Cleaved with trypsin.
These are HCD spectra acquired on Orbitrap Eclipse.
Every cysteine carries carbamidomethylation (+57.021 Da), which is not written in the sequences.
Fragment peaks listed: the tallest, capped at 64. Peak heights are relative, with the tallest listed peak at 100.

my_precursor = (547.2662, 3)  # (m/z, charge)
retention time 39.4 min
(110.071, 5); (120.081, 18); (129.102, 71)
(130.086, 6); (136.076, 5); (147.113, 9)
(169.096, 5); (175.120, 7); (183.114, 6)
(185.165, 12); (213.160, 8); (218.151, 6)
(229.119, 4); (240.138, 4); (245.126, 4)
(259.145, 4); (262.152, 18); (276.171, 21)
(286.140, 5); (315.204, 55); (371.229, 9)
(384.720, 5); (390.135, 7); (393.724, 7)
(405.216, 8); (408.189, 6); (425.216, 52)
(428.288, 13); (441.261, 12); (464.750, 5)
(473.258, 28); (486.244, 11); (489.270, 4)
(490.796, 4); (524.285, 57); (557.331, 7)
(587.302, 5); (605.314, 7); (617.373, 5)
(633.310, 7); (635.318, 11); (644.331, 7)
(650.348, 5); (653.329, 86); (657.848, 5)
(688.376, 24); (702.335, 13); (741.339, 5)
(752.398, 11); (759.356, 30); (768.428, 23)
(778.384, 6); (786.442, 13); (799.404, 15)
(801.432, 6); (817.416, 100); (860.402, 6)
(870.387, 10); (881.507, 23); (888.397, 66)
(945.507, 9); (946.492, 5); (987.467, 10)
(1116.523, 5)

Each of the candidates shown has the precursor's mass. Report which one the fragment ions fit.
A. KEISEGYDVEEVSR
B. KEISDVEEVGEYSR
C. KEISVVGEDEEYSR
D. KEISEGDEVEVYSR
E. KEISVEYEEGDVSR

KEISEGDEVEVYSR, candidate D. Matched b and y ions by option: 5 for A, 4 for B, 5 for C, 12 for D and 5 for E.

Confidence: near certain
Peak annotations: 136.076 = imm. Y, 175.120 = y1, 240.138 = b2-H2O, 245.126 = y2-NH3, 262.152 = y2, 371.229 = b3, 408.189 = y3-NH3, 425.216 = y3, 524.285 = y4, 587.302 = b5, 635.318 = y5-H2O, 644.331 = b6, 653.329 = y5, 741.339 = b7-H2O, 752.398 = y6, 759.356 = b7, 860.402 = a8, 870.387 = b8-H2O, 888.397 = b8, 987.467 = b9